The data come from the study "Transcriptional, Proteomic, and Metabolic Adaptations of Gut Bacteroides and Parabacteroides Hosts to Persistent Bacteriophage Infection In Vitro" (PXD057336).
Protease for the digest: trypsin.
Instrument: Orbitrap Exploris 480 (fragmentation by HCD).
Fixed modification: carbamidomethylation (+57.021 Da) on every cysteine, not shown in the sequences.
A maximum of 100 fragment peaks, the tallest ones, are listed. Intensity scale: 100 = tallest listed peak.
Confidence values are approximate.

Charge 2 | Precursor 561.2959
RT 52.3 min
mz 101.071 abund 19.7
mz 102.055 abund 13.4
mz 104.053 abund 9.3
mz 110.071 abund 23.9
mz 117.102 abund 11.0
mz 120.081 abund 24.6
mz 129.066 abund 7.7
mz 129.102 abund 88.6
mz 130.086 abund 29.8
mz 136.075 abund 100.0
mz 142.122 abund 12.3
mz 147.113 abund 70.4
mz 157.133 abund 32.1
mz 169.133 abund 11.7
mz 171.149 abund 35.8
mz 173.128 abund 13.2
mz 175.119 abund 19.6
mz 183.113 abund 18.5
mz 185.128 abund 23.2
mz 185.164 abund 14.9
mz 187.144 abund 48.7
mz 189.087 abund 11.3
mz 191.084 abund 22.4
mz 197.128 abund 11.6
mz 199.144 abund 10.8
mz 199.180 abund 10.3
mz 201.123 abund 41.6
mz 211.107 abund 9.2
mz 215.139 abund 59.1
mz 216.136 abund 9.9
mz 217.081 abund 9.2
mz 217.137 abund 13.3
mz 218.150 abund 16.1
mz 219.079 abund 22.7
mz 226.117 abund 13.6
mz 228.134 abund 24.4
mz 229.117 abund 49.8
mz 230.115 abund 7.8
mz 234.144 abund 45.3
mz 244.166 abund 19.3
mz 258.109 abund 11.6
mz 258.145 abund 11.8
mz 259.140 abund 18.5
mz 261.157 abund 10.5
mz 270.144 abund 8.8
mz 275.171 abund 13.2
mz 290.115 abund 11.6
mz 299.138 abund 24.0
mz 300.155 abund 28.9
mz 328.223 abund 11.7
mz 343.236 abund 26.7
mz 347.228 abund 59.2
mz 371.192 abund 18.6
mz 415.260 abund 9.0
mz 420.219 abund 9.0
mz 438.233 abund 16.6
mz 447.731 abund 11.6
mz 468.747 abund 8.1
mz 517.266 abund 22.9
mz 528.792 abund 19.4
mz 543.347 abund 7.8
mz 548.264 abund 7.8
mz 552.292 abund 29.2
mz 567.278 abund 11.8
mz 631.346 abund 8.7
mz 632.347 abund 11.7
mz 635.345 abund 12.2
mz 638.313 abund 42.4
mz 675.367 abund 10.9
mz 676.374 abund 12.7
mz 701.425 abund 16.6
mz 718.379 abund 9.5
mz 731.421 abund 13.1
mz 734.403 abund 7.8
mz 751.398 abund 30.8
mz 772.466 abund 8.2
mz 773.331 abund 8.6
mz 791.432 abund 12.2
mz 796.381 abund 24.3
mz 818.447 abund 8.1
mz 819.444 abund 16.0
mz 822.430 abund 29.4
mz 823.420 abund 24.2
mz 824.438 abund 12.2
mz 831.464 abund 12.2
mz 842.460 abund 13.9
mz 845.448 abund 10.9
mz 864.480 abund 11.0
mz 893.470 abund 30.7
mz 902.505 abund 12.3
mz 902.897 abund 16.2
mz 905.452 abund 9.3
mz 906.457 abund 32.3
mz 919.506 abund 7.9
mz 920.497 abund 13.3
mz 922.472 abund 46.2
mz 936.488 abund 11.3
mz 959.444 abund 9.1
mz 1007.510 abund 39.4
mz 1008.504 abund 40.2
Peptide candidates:
  LDAAIAEYQK	99%
Formula: C50H80N12O17
Explained intensity: 35%
Backbone bonds with an ion: 9 of 9
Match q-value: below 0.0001
Order taken from the database: none
Peak assignments:
101.071,immonium Q
102.055,immonium E
129.102,y1-H2O
130.086,y1-NH3
136.075,immonium Y
147.113,y1
201.123,a2
211.107,b2-H2O
229.117,b2
258.109,int DAA
258.145,y2-NH3
275.171,y2
300.155,b3
371.192,b4
438.233,y3
552.292,prec-H2O^2+
567.278,y4
638.313,y5
751.398,y6
822.430,y7
893.470,y8
1008.504,y9